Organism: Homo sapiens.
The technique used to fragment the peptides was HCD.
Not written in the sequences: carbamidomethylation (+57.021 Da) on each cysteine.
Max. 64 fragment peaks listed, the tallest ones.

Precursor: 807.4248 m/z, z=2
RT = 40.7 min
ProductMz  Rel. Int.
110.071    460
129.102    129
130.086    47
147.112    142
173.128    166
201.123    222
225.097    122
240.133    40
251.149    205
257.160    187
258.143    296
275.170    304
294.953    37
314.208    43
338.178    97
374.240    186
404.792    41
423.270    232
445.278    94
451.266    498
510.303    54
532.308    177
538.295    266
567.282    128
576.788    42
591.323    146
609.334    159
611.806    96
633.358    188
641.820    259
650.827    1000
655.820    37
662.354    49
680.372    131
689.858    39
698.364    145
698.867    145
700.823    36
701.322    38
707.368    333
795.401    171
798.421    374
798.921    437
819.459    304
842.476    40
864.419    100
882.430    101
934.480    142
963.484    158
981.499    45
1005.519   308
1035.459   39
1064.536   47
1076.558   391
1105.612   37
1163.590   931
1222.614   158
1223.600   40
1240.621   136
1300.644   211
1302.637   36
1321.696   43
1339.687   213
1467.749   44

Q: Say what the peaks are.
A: 110.071 -> immonium H, 129.102 -> y1-H2O, 130.086 -> y1-NH3, 147.112 -> y1, 173.128 -> a2, 201.123 -> b2, 225.097 -> internal-HS, 251.149 -> internal-LH, 257.160 -> y2-H2O, 258.143 -> y2-NH3, 275.170 -> y2, 314.208 -> b3, 374.240 -> y3, 423.270 -> a4, 445.278 -> y4, 451.266 -> b4, 510.303 -> a5, 532.308 -> y5, 538.295 -> b5, 591.323 -> b6-H2O, 609.334 -> b6, 611.806 -> b13-H2O^2, 633.358 -> y6, 641.820 -> y13-H2O^2, 650.827 -> y13^2, 662.354 -> b7-H2O, 680.372 -> b7, 698.364 -> y14-H2O^2, 698.867 -> y14-H2O^2 isotope, 707.368 -> y14^2, 795.401 -> b8, 798.421 -> precursor-H2O^2, 798.921 -> precursor-NH3^2, 819.459 -> y8, 864.419 -> b9-H2O, 882.430 -> b9, 934.480 -> y9, 963.484 -> b10-H2O, 981.499 -> b10, 1005.519 -> y10, 1064.536 -> b11-H2O, 1076.558 -> y11, 1163.590 -> y12, 1222.614 -> b13-H2O, 1240.621 -> b13, 1300.644 -> y13, 1339.687 -> b14, 1467.749 -> b15

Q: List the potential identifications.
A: {"SILHSAADSVTSAVQK": "confident"}

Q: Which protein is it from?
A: Syntaxin-binding protein 6 (STXBP6, Q8NFX7), residues 153 to 168.

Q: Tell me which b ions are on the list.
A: b2, b3, b4, b5, b6, b7, b8, b9, b10, b13, b14 and b15.

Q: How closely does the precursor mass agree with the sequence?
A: The m/z should be 807.4283 in theory, so the error is -4.3 ppm.